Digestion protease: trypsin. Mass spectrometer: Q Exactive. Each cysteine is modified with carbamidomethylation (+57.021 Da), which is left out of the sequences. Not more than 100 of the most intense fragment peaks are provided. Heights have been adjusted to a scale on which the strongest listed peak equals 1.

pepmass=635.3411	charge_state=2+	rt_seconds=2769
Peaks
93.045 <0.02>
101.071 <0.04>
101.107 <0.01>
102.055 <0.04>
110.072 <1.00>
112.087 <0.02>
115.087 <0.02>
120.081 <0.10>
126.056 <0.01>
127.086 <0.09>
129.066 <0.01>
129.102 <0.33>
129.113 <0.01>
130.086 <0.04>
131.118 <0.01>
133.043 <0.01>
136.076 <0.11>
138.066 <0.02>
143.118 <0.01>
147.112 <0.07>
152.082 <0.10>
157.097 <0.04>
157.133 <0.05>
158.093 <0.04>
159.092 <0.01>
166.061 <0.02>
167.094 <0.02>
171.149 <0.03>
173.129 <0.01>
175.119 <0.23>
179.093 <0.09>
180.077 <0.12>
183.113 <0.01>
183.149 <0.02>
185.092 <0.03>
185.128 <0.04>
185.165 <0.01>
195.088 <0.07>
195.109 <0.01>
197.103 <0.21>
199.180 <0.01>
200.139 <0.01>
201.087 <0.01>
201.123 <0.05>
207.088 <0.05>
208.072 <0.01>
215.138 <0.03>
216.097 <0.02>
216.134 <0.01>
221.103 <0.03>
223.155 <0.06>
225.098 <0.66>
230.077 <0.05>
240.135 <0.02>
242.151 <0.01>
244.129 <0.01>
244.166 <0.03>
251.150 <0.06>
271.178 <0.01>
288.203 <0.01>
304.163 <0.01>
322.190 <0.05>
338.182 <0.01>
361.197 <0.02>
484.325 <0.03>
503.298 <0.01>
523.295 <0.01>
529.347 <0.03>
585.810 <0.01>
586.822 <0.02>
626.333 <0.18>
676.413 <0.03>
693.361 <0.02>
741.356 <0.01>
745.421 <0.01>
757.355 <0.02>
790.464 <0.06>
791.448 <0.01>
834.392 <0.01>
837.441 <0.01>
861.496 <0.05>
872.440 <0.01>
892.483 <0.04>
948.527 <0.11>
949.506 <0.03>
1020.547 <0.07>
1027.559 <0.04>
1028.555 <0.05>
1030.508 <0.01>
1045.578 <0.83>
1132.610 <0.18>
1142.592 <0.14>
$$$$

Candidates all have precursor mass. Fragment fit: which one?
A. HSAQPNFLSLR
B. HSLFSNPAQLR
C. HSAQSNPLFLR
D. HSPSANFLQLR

HSPSANFLQLR, choice D. The counts of b and y ions that match are 6 for A, 7 for B, 6 for C and 11 for D.

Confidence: confident, 99%
Marked peaks: 110.07 Imm-H, 1045.58 y9, 225.10 b2, 175.12 y1, 197.10 a2, 626.33 prec-18^2, 1132.61 y10, 948.53 y8, 120.08 Imm-F, 790.46 y6, 861.50 y7, 1028.56 y9-17, 207.09 b2-18, 158.09 y1-17, 157.10 int SP-28, 101.07 Imm-Q, 1027.56 y9-18, 529.35 y4, 185.09 int SP, 676.41 y5, 112.09 Imm-R-17, 288.20 y2, 129.11 Imm-R, 523.30 y9^2, 271.18 y2-17, 242.15 int LQ